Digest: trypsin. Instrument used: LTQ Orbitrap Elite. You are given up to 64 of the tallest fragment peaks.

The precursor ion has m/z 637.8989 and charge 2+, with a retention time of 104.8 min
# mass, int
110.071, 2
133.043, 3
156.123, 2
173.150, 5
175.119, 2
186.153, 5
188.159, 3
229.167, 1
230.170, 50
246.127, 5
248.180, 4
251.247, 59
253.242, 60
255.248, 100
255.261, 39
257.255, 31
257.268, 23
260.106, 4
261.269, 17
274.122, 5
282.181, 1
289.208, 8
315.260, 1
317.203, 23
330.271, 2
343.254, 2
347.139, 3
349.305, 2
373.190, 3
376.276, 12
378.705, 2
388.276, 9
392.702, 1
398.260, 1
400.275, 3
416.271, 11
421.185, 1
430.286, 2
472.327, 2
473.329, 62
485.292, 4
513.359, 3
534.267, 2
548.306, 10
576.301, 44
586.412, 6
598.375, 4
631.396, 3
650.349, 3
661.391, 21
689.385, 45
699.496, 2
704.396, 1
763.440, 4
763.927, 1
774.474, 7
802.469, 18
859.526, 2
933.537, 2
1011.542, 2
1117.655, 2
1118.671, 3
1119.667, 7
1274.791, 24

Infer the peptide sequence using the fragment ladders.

The 2+ precursor at m/z 637.8989 corresponds to a neutral mass of 1273.783 Da.

The y ions, taken from the C-terminus, build up from water plus a proton (19.018):
y1 376.276: +357.258 = K(+229.16)
y2 473.329: +97.053 = P
y3 586.412: +113.083 = L/I
y4 699.496: +113.084 = L/I
y5 859.526: +160.030 = C(+57.02)
Final y -> MH+: 415.26 = maybe S + V, after taking off the terminal +229.16; order not shown

b series, read from the N-terminus, beginning at a proton (1.007):
b1 317.203: +316.196 = S with the terminal +229.16
b2 416.271: +99.068 = V
b3 576.301: +160.030 = C(+57.02)
b4 689.385: +113.084 = L/I
b5 802.469: +113.084 = L/I
From the last b ion up to MH+ less water: 454.31 = maybe K(+229.16) + P; order not shown

The peptide matched here is [TMT6plex]-SVC[Carbamidomethyl]LIPK[TMT6plex]; its mass is calculated as 1273.783 Da. The ladders do not distinguish L from I.

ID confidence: 0.99
Assigned peaks:
- C(cam) immonium, 133.043
- cleaved tag, 230.170
- a(1), 289.208
- b(1), 317.203
- VC[Carbamidomethyl]L internal, 373.190
- y(1), 376.276
- a(2), 388.276
- b(2)-18, 398.260
- b(2), 416.271
- y(2), 473.329
- a(3), 548.306
- b(3), 576.301
- y(3), 586.412
- a(4), 661.391
- b(4), 689.385
- y(4), 699.496
- a(5), 774.474
- b(5), 802.469
- y(5), 859.526
- precursor, 1274.791